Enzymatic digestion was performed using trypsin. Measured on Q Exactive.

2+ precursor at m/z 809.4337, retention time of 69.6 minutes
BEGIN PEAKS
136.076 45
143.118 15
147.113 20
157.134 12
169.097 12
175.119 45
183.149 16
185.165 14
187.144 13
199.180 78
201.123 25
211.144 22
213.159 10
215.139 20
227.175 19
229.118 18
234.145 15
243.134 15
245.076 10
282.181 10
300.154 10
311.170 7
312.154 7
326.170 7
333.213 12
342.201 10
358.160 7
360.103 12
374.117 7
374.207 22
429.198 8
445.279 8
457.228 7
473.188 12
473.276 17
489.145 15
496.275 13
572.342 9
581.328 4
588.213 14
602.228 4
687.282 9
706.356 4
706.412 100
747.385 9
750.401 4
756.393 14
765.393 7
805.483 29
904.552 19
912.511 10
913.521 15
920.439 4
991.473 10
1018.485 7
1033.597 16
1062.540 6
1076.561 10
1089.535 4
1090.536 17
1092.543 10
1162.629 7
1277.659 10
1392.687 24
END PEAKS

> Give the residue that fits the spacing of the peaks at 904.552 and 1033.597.
The residue mass of glutamate (E) is 129.043, which matches the gap of 129.045.

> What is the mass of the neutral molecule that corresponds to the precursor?
1616.853 Da, obtained as 2 × (m/z − 1.00728).

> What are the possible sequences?
LINDEEVVPLYVSK
Probability correct: 0.90

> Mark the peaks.
136.076 -> imm Y | 147.113 -> y1 | 199.180 -> a2 | 227.175 -> b2 | 234.145 -> y2 | 333.213 -> y3 | 358.160 -> int(EEV) | 374.117 -> int(DEE) | 374.207 -> int(PLY) | 457.228 -> int(EEVV) | 473.188 -> int(DEEV) | 473.276 -> int(VPLY) | 496.275 -> y4 | 706.412 -> y6 | 805.483 -> y7 | 904.552 -> y8 | 1033.597 -> y9 | 1162.629 -> y10 | 1277.659 -> y11